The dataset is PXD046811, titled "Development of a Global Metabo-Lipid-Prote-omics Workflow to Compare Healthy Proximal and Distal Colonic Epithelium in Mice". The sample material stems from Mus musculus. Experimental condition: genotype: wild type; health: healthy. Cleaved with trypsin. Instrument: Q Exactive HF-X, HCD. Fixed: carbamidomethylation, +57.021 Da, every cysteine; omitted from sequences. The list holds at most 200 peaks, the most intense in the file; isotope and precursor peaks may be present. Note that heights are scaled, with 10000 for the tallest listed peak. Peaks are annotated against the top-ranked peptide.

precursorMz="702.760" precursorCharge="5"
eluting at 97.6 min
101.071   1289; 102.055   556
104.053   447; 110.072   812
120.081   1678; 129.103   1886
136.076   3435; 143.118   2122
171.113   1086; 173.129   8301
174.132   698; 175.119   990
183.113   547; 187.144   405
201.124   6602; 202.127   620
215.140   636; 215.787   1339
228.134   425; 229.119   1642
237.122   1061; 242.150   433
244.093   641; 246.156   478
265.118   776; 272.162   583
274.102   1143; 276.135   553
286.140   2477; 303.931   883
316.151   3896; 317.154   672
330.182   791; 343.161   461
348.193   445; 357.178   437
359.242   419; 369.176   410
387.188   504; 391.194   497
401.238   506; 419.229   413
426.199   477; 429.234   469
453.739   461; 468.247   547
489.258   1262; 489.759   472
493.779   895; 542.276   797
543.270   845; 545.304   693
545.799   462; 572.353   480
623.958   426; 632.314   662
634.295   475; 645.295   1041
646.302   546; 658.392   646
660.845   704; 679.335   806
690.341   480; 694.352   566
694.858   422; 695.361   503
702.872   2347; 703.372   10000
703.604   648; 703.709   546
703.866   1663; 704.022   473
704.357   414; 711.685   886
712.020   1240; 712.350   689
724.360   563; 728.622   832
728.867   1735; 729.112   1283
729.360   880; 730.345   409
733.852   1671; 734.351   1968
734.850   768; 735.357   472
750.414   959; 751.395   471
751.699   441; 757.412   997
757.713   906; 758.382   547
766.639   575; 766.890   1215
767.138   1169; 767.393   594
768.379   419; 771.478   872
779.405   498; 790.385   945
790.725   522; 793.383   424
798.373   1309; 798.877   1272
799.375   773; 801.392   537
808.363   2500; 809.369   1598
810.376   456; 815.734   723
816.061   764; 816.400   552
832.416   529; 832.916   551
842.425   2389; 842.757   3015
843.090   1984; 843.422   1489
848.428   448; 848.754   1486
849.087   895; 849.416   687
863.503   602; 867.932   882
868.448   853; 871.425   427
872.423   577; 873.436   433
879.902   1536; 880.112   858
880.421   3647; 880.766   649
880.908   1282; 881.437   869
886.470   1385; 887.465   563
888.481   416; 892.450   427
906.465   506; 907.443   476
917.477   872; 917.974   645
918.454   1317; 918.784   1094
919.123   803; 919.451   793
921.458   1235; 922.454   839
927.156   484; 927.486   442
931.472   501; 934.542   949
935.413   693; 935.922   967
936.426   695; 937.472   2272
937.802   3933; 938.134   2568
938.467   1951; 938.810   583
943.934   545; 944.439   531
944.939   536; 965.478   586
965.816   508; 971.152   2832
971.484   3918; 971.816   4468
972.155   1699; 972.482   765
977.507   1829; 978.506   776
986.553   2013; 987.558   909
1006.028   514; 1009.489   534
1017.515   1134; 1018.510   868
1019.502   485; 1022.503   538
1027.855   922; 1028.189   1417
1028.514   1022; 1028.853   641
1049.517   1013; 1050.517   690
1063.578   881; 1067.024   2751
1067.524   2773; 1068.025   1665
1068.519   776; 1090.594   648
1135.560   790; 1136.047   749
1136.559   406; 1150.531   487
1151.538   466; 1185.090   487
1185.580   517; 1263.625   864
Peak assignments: y1+ 175.119, y4+ 542.276, y5+ 679.335, y7+ 892.450, y9+ 1150.531, y10+ 1263.625, y10++ 632.314, y14++ 832.416, y16++ 918.454, y19++ 1067.024, y19+++ 711.685, y20++ 1135.560, y21++ 1185.090, y21+++ 790.385, y23+++ 842.425, y24+++ 880.112, y26+++ 937.472, y27+++ 971.152, y29+++ 1027.855, b2+ 201.124, b3+ 316.151, b4+ 429.234, b8+ 757.412, y18-H2O++ 1009.489, b2-H2O+ 183.113, b5-H2O+ 468.247, a2+ 173.129, a4+ 401.238, internal-GLT 272.162, internal-TGD 274.102, internal-DLG 286.140, internal-ENV 343.161, internal-LTGD 387.188, immonium E 102.055, immonium H 110.072, immonium F 120.081, immonium Y 136.076, a2+ M+1 174.132, b2+ M+1 202.127, b3+ M+1 317.154, y19+++ M+1 712.020, y19+++ M+2 712.350, y21+++ M+1 790.725, y14++ M+1 832.916, y23+++ M+1 842.757, y23+++ M+2 843.090, y23+++ M+3 843.422, y26+++ M+1 937.802, y26+++ M+2 938.134, y26+++ M+3 938.467, y27+++ M+1 971.484, y27+++ M+2 971.816, y27+++ M+3 972.155, y29+++ M+1 1028.189, y19++ M+1 1067.524, y19++ M+2 1068.025, y19++ M+3 1068.519, y9+ M+1 1151.538
Candidates, best first:
1. TVDLGLTGDLGVVHPSLGDSANKLEENVHYFGR 99%
Modified residues: none | Molecular formula: C154H241N43O51 | Theoretical neutral mass: 3508.7587 Da | Matched intensity: 42% | Bonds covered: 19 of 32 | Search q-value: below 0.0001 | Protein: Complex I assembly factor ACAD9, mitochondrial (Acad9, Q8JZN5) | Position in protein: 482-514 | Taxon: Mus musculus | Residues whose order the peaks leave open: T1-V2, G5-L6, G11-V12, P15-L17, G18-D19, S20-K23, N27-V28, Y30-G32